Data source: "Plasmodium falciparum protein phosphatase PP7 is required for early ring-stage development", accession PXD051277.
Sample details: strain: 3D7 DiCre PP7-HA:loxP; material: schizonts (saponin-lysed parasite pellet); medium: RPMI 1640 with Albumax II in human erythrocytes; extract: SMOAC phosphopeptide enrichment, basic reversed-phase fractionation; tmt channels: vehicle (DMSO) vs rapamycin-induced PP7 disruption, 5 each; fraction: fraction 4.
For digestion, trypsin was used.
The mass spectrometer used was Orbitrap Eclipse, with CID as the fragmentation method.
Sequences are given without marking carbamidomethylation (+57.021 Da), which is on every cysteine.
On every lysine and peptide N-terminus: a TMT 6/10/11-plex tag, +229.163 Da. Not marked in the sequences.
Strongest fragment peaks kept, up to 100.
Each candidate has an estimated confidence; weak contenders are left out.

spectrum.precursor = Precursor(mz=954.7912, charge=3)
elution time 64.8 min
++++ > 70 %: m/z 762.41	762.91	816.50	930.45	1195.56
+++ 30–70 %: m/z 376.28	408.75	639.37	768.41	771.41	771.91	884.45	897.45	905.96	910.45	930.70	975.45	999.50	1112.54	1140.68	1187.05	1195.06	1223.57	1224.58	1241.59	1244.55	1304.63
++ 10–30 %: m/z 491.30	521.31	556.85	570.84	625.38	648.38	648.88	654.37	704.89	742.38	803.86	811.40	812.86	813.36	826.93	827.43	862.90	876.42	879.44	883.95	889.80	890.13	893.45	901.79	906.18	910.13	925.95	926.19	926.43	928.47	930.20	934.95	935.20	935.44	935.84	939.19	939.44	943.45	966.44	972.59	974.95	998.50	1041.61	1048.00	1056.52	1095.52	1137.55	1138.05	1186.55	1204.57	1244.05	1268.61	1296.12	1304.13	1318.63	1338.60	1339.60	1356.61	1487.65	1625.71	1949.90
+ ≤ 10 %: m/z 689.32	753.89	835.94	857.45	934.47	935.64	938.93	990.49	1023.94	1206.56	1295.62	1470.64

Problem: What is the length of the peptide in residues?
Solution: It contains 18 residues.

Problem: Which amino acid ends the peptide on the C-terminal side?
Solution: It is lysine (K).

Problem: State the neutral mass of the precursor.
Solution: The m/z less the proton mass (1.00728), all multiplied by 3, is 2861.352 Da.

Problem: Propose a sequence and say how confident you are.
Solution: KNDVGS(ph)VHMDENTENYDK
Assignment confidence: 0.99

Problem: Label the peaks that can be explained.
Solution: 376.28 (y1), 408.75 (b3++), 491.30 (y2), 521.31 (b6-H3PO4++), 570.84 (b7-H3PO4++), 639.37 (b8-H3PO4++), 654.37 (y3), 704.89 (b9-H3PO4++), 762.41 (b10-H3PO4++), 762.91 (b10-H3PO4++ isotope), 768.41 (y4), 803.86 (y11-H2O++), 811.40 (b10++), 812.86 (y11++), 813.36 (y11++ isotope), 816.50 (b3), 826.93 (b11-H3PO4++), 827.43 (b11-H3PO4++ isotope), 879.44 (y5-H2O), 883.95 (b12-H3PO4++), 884.45 (b12-H3PO4++ isotope), 897.45 (y5), 934.47 (b13-H3PO4++), 972.59 (b5), 974.95 (b13-NH3++), 975.45 (b13-NH3++ isotope), 998.50 (y6), 1023.94 (y15++), 1041.61 (b6-H3PO4), 1095.52 (y7-NH3), 1112.54 (y7), 1137.55 (b16-H3PO4++), 1138.05 (b16-H3PO4++ isotope), 1140.68 (b7-H3PO4), 1195.06 (b17-H3PO4++), 1195.56 (b17-H3PO4++ isotope), 1223.57 (y8-H2O), 1224.58 (y8-H2O isotope), 1241.59 (y8), 1244.05 (b17++), 1338.60 (y9-H2O), 1339.60 (y9-NH3), 1356.61 (y9), 1487.65 (y10)

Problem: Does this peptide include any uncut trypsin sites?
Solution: 1; cleavage was missed after K1.